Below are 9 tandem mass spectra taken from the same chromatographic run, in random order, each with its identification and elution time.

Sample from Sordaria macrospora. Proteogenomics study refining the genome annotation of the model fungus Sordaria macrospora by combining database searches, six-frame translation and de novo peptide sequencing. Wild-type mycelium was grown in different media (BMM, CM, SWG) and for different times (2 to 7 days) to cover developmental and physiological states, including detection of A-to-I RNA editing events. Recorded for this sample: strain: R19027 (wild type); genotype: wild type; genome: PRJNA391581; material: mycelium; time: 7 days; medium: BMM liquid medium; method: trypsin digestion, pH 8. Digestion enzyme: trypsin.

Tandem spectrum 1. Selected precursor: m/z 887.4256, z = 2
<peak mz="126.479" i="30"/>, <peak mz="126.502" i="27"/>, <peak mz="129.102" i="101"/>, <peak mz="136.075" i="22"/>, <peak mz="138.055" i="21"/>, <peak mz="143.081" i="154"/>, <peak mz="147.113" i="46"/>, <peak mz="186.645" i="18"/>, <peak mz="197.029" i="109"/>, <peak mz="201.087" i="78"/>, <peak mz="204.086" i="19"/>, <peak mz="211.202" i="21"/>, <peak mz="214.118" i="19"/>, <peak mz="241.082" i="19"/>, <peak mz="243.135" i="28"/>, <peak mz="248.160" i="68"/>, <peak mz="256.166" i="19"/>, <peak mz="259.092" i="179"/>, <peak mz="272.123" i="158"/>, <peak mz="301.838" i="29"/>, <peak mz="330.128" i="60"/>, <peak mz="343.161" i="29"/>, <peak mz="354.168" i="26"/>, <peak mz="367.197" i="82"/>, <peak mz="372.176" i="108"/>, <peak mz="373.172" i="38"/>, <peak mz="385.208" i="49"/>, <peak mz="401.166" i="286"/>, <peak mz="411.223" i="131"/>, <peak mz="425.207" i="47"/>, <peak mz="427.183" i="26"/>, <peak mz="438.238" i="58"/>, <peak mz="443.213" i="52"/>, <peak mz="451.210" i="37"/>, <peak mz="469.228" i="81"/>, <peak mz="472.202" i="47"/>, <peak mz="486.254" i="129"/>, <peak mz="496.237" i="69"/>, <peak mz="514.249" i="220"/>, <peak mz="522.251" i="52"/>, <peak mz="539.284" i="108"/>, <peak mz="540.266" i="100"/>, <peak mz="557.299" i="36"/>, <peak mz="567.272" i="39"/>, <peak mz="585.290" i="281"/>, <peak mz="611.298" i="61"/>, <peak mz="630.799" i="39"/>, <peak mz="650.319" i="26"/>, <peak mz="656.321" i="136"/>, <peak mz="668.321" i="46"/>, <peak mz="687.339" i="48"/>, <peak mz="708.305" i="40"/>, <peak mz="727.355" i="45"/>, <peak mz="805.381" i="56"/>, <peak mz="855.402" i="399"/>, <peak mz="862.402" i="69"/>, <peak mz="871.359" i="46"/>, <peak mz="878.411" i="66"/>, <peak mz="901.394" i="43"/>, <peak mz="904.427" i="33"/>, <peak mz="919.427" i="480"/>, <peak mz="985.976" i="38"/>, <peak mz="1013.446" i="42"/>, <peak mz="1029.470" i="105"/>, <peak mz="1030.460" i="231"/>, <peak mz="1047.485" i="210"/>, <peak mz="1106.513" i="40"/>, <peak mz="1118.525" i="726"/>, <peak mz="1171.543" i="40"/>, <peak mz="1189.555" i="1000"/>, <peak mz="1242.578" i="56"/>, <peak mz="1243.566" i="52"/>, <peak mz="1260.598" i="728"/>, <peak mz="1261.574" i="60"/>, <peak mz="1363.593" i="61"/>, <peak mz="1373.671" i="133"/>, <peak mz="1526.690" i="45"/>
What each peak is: 147.11: y(1); 248.16: y(2); 411.22: y(3); 539.28: y(4); 668.32: y(5); 805.38: y(6); 862.40: y(7); 919.43: y(8); 1047.49: y(9); 1118.53: y(10); 1189.56: y(11); 1260.60: y(12); 630.80: y(12)++; 1373.67: y(13); 687.34: y(13)++; 143.08: b(2); 272.12: b(3); 401.17: b(4); 514.25: b(5); 585.29: b(6); 656.32: b(7); 727.36: b(8); 1106.51: b(12); 1526.69: b(15); 129.10: y(1)-H2O; 522.25: y(4)-NH3; 650.32: y(5)-H2O; 451.21: y(8)-H2O++; 1029.47: y(9)-H2O; 1030.46: y(9)-NH3; 1171.54: y(11)-H2O; 1242.58: y(12)-H2O; 1243.57: y(12)-NH3; 496.24: b(5)-H2O; 567.27: b(6)-H2O; 373.17: a(4); 486.25: a(5); 878.41: p-H2O++; 201.09: int AE; 214.12: int AAA; 241.08: int EE-H2O; 243.14: int EL; 256.17: int LAA; 259.09: int EE; 330.13: int AEE; 354.17: int EEL-H2O; 372.18: int EEL; 385.21: int ELAA; 443.21: int AEEL; 136.08: Y immonium
Top candidate: AAEELAAAQGGHEQYTK
Confidence in the match: 99%
Next best: none
Retention time: 16.5 min

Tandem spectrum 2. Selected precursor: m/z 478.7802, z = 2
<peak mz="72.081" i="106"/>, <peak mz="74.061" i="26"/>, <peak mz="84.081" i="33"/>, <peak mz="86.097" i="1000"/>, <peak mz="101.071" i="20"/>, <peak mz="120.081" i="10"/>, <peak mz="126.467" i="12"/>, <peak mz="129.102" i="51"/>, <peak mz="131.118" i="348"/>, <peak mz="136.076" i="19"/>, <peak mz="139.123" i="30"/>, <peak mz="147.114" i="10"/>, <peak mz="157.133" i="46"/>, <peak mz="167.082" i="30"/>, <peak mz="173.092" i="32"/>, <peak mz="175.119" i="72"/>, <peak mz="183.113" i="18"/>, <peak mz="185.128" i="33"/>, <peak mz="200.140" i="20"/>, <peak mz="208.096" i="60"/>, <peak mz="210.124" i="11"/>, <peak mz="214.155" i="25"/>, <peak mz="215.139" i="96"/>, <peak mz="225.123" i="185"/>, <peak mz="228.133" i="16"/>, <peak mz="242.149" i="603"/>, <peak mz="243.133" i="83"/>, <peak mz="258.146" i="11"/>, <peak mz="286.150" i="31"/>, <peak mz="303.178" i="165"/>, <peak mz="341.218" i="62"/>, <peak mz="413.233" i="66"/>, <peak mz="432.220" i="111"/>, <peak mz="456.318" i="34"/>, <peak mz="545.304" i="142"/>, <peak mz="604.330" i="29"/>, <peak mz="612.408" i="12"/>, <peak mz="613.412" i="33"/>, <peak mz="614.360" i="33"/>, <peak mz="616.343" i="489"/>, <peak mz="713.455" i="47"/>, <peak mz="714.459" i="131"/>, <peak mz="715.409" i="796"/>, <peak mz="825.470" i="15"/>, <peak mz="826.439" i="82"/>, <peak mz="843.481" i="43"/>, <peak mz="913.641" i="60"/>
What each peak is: 175.12: y(1); 303.18: y(2); 432.22: y(3); 545.30: y(4); 616.34: y(5); 715.41: y(6); 242.15: b(2); 341.22: b(3); 286.15: y(2)-NH3; 826.44: y(7)-NH3; 413.23: y(7)-H2O++; 225.12: b(2)-NH3; 214.16: a(2); 157.13: int AL-CO; 185.13: int AL; 200.14: int QV-CO; 215.14: int LE-CO; 228.13: int QV; 243.13: int LE; 72.08: V immonium; 86.10: L/I immonium; 101.07: Q immonium
Top candidate: LQVALEQR
Confidence in the match: 99%
Next best: none
Retention time: 27.4 min

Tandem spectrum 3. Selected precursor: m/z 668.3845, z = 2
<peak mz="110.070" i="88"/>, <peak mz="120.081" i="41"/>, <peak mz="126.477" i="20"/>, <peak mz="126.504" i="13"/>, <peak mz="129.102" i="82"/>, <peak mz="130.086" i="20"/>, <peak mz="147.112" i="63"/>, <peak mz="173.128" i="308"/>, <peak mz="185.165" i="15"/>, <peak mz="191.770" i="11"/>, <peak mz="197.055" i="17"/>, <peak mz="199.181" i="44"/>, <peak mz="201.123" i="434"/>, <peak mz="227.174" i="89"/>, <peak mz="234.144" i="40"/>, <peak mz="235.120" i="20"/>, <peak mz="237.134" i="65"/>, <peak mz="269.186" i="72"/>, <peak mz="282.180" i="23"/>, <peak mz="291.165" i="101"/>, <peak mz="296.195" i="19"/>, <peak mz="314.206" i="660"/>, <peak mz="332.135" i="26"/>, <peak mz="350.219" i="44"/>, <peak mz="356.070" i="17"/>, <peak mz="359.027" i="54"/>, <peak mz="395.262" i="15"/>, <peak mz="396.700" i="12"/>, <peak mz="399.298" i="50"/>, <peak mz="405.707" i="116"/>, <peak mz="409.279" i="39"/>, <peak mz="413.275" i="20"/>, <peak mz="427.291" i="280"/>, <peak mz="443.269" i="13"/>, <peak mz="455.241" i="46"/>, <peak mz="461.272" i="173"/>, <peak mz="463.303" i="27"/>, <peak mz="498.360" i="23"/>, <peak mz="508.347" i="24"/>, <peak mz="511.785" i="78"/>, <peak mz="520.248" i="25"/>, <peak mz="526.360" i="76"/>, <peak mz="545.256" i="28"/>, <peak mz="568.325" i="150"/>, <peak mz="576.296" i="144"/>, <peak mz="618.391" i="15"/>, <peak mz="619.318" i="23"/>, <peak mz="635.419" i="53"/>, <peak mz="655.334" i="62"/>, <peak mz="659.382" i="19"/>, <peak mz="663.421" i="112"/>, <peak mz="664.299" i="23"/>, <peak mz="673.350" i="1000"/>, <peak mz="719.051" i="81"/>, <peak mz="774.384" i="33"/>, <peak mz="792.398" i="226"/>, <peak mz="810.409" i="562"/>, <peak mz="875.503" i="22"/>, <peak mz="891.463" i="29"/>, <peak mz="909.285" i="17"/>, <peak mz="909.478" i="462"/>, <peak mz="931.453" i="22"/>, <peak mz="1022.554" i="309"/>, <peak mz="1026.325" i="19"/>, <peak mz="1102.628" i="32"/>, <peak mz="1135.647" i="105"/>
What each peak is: 147.11: y(1); 234.14: y(2); 291.17: y(3); 461.27: y(5); 576.30: y(6); 673.35: y(7); 810.41: y(8); 405.71: y(8)++; 909.48: y(9); 455.24: y(9)++; 1022.55: y(10); 511.79: y(10)++; 1135.65: y(11); 568.33: y(11)++; 201.12: b(2); 314.21: b(3); 427.29: b(4); 526.36: b(5); 663.42: b(6); 875.50: b(8); 1102.63: b(11); 129.10: y(1)-H2O; 130.09: y(1)-NH3; 655.33: y(7)-H2O; 792.40: y(8)-H2O; 396.70: y(8)-H2O++; 891.46: y(9)-H2O; 296.20: b(3)-H2O; 409.28: b(4)-H2O; 508.35: b(5)-H2O; 173.13: a(2); 399.30: a(4); 498.36: a(5); 635.42: a(6); 659.38: p-H2O++; 199.18: int LL-CO; 227.17: int LL; 235.12: int HP; 237.13: int VH; 350.22: int LVH; 463.30: int LLVH; 110.07: H immonium
Top candidate: SLLLVHPDGLGSK
Confidence in the match: 99%
Next best: none
Retention time: 45.1 min

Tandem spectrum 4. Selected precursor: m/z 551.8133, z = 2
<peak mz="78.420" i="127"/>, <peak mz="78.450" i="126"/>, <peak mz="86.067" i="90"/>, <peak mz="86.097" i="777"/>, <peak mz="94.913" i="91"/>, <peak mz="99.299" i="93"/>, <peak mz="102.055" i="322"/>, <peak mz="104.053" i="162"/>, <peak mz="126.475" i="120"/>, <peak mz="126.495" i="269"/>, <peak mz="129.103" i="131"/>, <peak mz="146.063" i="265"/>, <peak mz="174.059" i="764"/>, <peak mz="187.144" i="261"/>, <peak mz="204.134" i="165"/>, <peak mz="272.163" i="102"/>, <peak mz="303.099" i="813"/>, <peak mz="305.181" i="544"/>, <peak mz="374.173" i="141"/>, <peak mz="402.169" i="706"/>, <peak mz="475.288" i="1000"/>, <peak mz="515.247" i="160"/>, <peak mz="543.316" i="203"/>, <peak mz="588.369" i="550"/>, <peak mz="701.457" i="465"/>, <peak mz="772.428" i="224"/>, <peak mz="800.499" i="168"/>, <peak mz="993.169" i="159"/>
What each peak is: 204.13: y(2); 305.18: y(3); 475.29: y(5); 588.37: y(6); 701.46: y(7); 174.06: b(1); 303.10: b(2); 402.17: b(3); 515.25: b(4); 129.10: y(1)-H2O; 146.06: a(1); 374.17: a(3); 86.10: L/I immonium; 102.06: E immonium; 104.05: M immonium
Top candidate: (ac)-MEVLLGITGK
Confidence in the match: 99%
Next best: none
Retention time: 106.7 min

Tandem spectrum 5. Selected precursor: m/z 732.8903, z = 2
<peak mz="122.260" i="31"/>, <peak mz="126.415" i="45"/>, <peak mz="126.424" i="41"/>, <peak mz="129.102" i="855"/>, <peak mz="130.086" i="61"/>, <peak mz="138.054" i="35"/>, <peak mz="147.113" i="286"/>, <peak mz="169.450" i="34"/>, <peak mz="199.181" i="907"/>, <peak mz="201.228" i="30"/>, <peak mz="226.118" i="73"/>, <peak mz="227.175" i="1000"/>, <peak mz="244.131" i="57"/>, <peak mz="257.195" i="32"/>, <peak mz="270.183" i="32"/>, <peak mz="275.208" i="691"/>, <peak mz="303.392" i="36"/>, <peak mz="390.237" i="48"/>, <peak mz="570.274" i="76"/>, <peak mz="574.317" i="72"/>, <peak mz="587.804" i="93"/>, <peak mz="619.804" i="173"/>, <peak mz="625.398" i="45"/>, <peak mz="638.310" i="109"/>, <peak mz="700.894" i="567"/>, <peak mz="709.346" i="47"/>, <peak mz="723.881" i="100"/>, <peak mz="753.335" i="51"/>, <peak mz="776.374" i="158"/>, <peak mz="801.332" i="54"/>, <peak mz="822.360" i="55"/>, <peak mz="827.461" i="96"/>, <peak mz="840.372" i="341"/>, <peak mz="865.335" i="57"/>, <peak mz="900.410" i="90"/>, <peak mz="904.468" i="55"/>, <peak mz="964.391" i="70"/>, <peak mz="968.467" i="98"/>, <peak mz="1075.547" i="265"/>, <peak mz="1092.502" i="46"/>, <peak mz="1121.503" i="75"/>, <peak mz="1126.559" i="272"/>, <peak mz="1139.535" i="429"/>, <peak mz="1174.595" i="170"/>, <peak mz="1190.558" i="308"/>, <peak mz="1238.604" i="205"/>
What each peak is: 147.11: y(1); 275.21: y(2); 390.24: y(3); 638.31: y(5); 753.34: y(6); 840.37: y(7); 968.47: y(8); 1139.54: y(10); 570.27: y(10)++; 1238.60: y(11); 619.80: y(11)++; 227.18: b(2); 625.40: b(6); 827.46: b(8); 1075.55: b(10); 1190.56: b(11); 129.10: y(1)-H2O; 130.09: y(1)-NH3; 257.20: y(2)-H2O; 574.32: y(5)-CH4SO; 776.37: y(7)-CH4SO; 822.36: y(7)-H2O; 904.47: y(8)-CH4SO; 587.80: y(11)-CH4SO++; 199.18: a(2); 700.89: p-CH4SO++; 723.88: p-H2O++; 244.13: int DK; 270.18: int LVG
Top candidate: LLVGNKSDM(ox)TDKK
Confidence in the match: 99%
Next best: none
Retention time: 3.2 min

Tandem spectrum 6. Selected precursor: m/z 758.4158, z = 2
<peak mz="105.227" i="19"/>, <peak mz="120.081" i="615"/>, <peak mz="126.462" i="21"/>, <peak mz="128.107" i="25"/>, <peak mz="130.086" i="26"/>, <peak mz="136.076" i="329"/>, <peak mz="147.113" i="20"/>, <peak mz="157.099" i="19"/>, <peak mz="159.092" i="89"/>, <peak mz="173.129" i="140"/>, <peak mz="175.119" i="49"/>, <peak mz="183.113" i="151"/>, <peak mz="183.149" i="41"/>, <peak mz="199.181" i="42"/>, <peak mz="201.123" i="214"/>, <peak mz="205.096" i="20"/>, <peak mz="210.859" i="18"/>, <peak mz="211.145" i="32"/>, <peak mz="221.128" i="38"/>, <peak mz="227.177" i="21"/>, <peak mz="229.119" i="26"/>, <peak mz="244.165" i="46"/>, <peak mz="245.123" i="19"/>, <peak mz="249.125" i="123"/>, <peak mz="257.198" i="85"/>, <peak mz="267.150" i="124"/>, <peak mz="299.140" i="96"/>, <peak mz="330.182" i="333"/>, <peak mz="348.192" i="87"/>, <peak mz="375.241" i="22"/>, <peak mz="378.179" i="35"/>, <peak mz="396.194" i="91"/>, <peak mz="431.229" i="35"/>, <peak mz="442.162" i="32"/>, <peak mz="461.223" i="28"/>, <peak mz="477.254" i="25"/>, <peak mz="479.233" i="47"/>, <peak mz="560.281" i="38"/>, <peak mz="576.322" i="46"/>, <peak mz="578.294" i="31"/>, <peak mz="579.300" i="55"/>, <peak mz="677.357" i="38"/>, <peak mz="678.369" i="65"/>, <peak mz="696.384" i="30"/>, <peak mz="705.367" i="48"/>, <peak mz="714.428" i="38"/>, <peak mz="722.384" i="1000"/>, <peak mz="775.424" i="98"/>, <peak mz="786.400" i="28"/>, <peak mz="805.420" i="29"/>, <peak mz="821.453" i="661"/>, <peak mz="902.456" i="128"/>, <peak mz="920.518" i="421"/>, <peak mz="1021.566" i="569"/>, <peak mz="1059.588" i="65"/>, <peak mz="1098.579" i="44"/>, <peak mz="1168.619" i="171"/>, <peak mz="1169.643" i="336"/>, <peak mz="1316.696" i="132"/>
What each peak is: 175.12: y(1); 722.38: y(6); 821.45: y(7); 920.52: y(8); 1021.57: y(9); 201.12: b(2); 348.19: b(3); 245.12: y(2)-NH3; 183.11: b(2)-H2O; 330.18: b(3)-H2O; 477.25: b(4)-H2O; 578.29: b(5)-H2O; 173.13: a(2); 221.13: int TF-CO; 249.13: int TF; 378.18: int TFF-H2O; 396.19: int TFF; 120.08: F immonium; 136.08: Y immonium
Top candidate: VTFFTVVPTVYSR
Confidence in the match: 99%
Next best: none
Retention time: 77.7 min

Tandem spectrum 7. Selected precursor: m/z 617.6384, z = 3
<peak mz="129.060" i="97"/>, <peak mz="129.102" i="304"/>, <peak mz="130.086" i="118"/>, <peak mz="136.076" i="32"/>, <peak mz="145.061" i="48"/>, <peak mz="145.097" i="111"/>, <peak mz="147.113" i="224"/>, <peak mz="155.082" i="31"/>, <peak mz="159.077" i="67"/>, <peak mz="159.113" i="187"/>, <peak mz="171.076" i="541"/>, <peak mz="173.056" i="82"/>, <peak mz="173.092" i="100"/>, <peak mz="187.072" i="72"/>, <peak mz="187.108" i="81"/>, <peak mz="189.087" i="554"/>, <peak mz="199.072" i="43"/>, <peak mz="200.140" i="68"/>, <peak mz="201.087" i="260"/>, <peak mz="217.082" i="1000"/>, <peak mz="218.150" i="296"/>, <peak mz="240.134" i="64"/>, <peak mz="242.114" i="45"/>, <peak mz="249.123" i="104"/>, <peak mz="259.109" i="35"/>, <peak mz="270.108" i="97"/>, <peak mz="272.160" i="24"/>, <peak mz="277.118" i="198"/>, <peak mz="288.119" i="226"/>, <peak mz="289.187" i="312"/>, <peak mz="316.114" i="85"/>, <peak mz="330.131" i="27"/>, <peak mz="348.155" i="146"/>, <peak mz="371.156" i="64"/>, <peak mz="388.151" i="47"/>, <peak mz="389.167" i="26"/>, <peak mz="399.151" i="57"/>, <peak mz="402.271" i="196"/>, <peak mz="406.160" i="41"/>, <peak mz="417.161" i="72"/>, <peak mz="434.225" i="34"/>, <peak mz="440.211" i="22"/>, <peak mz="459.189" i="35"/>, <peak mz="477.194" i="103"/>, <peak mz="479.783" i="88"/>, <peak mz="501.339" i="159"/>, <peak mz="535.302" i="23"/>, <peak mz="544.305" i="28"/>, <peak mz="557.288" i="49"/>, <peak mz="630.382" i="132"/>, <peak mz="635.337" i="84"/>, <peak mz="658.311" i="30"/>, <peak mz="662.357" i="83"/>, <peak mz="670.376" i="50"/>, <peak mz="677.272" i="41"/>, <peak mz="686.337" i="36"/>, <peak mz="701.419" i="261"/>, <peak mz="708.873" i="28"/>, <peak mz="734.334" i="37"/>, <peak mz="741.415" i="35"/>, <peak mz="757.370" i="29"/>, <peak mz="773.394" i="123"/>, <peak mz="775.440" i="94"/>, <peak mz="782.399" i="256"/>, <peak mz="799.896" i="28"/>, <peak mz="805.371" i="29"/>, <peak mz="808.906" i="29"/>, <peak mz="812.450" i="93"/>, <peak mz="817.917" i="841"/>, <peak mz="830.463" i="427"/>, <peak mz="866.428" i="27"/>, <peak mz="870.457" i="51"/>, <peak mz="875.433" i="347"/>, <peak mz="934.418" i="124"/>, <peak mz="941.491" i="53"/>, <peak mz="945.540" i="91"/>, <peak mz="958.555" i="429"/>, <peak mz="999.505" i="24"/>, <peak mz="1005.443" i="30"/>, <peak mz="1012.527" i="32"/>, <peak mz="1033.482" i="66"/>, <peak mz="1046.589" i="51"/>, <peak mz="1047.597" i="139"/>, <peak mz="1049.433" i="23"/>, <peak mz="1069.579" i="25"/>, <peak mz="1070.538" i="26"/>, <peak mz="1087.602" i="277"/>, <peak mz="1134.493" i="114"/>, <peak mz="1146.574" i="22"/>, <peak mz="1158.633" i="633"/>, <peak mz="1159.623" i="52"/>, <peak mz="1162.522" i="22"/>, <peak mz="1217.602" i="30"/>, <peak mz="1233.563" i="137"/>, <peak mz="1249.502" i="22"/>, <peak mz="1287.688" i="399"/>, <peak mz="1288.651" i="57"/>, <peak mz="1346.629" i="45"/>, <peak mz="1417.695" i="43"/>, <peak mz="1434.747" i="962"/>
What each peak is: 147.11: y(1); 218.15: y(2); 289.19: y(3); 145.10: y(3)++; 402.27: y(4); 501.34: y(5); 630.38: y(6); 701.42: y(7); 830.46: y(8); 958.56: y(9); 479.78: y(9)++; 1087.60: y(10); 544.31: y(10)++; 1158.63: y(11); 1287.69: y(12); 1434.75: y(13); 782.40: y(14)++; 817.92: y(15)++; 875.43: y(16)++; 217.08: b(2); 288.12: b(3); 417.16: b(4); 129.10: y(1)-H2O; 130.09: y(1)-NH3; 200.14: y(2)-H2O; 272.16: y(3)-NH3; 812.45: y(8)-H2O; 535.30: y(10)-H2O++; 635.34: y(12)-H2O++; 708.87: y(13)-H2O++; 773.39: y(14)-H2O++; 808.91: y(15)-H2O++; 866.43: y(16)-H2O++; 199.07: b(2)-H2O; 270.11: b(3)-H2O; 399.15: b(4)-H2O; 189.09: a(2); 389.17: a(4); 159.08: int DA-CO; 173.09: int AE-CO; 187.07: int DA; 201.09: int AE; 249.12: int EF-CO; 259.11: int EF-H2O; 277.12: int EF; 316.11: int DAE; 330.13: int EAE; 348.16: int AEF; 388.15: int EFE-H2O; 406.16: int EFE; 477.19: int AEFE
Top candidate: TDAEFEAEKEAEVLAAK
Confidence in the match: 99%
Next best: none
Retention time: 49.7 min

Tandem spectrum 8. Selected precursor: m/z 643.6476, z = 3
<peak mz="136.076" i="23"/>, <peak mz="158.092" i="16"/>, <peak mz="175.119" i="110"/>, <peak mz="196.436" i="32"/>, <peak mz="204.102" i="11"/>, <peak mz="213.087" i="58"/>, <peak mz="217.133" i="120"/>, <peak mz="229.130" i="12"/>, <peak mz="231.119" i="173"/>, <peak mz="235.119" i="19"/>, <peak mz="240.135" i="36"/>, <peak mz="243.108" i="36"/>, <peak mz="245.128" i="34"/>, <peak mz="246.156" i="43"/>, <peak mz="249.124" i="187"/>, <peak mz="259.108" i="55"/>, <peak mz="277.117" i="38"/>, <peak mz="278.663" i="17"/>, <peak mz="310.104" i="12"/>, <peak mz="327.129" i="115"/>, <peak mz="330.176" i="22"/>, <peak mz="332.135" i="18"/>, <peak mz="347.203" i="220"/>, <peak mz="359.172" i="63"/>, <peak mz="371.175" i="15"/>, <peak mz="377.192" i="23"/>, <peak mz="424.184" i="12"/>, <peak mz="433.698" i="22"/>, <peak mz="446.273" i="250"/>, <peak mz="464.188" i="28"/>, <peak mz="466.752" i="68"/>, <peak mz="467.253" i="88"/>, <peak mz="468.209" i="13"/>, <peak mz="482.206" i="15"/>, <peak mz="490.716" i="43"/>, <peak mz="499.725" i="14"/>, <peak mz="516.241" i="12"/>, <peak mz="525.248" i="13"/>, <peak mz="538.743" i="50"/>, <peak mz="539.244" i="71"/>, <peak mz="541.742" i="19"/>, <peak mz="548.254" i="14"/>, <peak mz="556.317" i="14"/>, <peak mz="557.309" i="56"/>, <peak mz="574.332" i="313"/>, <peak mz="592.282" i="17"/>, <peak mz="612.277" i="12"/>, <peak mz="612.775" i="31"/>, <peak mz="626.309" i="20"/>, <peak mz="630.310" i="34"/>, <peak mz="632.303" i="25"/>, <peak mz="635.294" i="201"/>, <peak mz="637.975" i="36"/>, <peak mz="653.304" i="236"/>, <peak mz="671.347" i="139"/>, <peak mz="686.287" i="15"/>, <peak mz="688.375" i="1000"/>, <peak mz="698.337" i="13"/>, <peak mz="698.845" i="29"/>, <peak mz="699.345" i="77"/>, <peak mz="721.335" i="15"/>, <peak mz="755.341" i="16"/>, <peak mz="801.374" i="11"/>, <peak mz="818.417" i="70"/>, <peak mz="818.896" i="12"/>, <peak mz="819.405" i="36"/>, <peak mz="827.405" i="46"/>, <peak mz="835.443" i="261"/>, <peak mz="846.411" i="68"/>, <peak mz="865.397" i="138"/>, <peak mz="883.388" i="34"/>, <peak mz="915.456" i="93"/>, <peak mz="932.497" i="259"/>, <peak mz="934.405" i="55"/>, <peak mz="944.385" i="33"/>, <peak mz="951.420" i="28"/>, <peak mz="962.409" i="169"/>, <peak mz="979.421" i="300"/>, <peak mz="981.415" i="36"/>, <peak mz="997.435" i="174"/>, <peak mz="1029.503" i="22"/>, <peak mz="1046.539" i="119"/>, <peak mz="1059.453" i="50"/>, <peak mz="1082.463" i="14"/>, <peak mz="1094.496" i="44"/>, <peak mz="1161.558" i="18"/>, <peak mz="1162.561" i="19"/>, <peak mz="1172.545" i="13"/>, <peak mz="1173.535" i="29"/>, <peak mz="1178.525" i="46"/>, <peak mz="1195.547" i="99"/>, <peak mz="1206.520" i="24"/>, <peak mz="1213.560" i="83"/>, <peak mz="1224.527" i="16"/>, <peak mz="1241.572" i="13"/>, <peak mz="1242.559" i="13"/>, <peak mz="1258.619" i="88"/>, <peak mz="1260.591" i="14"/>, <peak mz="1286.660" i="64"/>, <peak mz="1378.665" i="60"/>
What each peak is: 175.12: y(1); 246.16: y(2); 347.20: y(3); 446.27: y(4); 574.33: y(5); 688.38: y(6); 835.44: y(7); 932.50: y(8); 466.75: y(8)++; 1046.54: y(9); 1161.56: y(10); 1258.62: y(11); 698.34: y(12)++; 277.12: b(2); 883.39: b(7); 997.44: b(8); 1094.50: b(9); 1241.57: b(10); 158.09: y(1)-NH3; 229.13: y(2)-NH3; 330.18: y(3)-NH3; 556.32: y(5)-H2O; 557.31: y(5)-NH3; 278.66: y(5)-H2O++; 671.35: y(6)-NH3; 818.42: y(7)-NH3; 1029.50: y(9)-NH3; 1378.67: y(12)-NH3; 259.11: b(2)-H2O; 516.24: b(4)-H2O; 653.30: b(5)-H2O; 865.40: b(7)-H2O; 979.42: b(8)-H2O; 490.72: b(8)-NH3++; 538.74: b(9)-H2O++; 1224.53: b(10)-NH3; 612.28: b(10)-H2O++; 612.78: b(10)-NH3++; 249.12: a(2); 1213.56: a(10); 637.98: p-NH3+++; 213.09: int PD; 217.13: int PF-CO; 235.12: int HP; 243.11: int NQ; 245.13: int PF; 327.13: int PDN; 359.17: int NPF; 424.18: int PDNP; 464.19: int HPDN; 1162.56: y(10) iso1
Top candidate: EFEKHPDNPFNQVTAR
Confidence in the match: 99%
Next best: none
Retention time: 31.2 min

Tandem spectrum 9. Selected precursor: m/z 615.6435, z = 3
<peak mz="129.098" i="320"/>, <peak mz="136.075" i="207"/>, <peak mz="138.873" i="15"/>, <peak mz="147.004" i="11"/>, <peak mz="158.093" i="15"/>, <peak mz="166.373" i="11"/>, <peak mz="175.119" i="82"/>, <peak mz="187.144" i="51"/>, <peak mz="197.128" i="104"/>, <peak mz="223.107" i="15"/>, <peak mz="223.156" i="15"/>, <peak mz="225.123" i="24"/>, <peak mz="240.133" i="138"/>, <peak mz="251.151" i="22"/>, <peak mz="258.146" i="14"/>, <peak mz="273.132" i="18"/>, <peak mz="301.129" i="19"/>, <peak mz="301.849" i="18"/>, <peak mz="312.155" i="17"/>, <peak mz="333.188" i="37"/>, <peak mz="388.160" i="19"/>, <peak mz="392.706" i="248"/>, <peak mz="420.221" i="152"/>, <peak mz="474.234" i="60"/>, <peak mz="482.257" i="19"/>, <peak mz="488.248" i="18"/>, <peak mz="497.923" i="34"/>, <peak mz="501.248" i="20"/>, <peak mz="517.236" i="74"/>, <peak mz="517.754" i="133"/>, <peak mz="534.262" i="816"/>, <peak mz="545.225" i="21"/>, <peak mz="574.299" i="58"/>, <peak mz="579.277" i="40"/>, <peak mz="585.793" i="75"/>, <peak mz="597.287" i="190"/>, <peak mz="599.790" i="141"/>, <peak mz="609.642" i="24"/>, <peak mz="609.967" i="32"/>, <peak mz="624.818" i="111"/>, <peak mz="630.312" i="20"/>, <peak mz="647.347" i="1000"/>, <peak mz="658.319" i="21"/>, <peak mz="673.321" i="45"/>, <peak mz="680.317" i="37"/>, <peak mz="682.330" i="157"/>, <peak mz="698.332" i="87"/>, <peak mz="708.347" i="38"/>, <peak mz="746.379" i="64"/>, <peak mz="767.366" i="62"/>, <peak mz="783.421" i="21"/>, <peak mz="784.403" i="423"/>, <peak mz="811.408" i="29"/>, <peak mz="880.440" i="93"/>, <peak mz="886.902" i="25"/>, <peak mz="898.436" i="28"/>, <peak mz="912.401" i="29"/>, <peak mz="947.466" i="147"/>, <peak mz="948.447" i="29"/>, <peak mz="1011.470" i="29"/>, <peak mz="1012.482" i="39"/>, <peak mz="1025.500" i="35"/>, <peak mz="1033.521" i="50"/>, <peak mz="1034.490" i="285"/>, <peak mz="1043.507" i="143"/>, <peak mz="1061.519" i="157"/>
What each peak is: 175.12: y(1); 333.19: y(3); 420.22: y(4); 534.26: y(5); 647.35: y(6); 784.40: y(7); 392.71: y(7)++; 947.47: y(8); 474.23: y(8)++; 1034.49: y(9); 517.75: y(9)++; 574.30: y(10)++; 624.82: y(11)++; 682.33: y(12)++; 746.38: y(13)++; 497.92: y(13)+++; 225.12: b(2); 482.26: b(4); 597.29: b(5); 698.33: b(6); 811.41: b(7); 1061.52: b(9); 599.79: b(10)++; 158.09: y(1)-NH3; 517.24: y(5)-NH3; 630.31: y(6)-NH3; 673.32: y(12)-H2O++; 579.28: b(5)-H2O; 680.32: b(6)-H2O; 880.44: b(8)-H2O; 1043.51: b(9)-H2O; 197.13: a(2); 783.42: a(7); 1033.52: a(9); 609.64: p-H2O+++; 609.97: p-NH3+++; 223.16: int HL-CO; 240.13: int EK-H2O; 251.15: int HL; 258.15: int EK; 273.13: int YH-CO; 301.13: int YH; 388.16: int SYH; 501.25: int ISYH; 136.08: Y immonium
Top candidate: (pyro)-QLEKDTISYHLNSASR
Confidence in the match: 99%
Next best: none
Retention time: 39.6 min